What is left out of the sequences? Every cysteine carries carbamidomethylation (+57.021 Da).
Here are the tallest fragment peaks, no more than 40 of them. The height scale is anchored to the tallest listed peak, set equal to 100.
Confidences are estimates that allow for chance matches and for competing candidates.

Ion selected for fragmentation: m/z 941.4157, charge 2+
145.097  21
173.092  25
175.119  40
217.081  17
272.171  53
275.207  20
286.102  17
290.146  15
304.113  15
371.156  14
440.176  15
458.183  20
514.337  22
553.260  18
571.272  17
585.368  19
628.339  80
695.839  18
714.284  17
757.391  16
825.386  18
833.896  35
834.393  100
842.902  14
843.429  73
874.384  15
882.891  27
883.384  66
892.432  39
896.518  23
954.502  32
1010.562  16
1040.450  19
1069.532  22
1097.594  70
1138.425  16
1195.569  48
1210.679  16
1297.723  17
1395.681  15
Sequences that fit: {"TASESISNLS(+79.97)EAGS(+79.97)IKK": "70%", "TASESIS(+79.97)NLSEAGS(+79.97)IKK": "15%"}
Matched peaks for the first candidate: [(275.207, "y2"), (173.092, "b2"), (514.337, "y5-H3PO4"), (585.368, "y6-H3PO4"), (1195.569, "y11-H3PO4"), (1395.681, "y13-H3PO4"), (371.156, "b4-H2O"), (458.183, "b5-H2O"), (571.272, "b6-H2O"), (145.097, "a2"), (892.432, "parent-H3PO4²⁺"), (286.102, "int SES-H2O"), (304.113, "int SES")]

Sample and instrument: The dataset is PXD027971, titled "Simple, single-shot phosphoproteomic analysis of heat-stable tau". Organisms in this study: Macaca mulatta and Rattus norvegicus. The sample: material: dorsolateral prefrontal cortex; time: 25.3 years of age; age group: aged; extract: heat-stable fraction, TiO2 phosphopeptide enrichment. Peptides were generated by digestion with trypsin. Instrument = Q Exactive.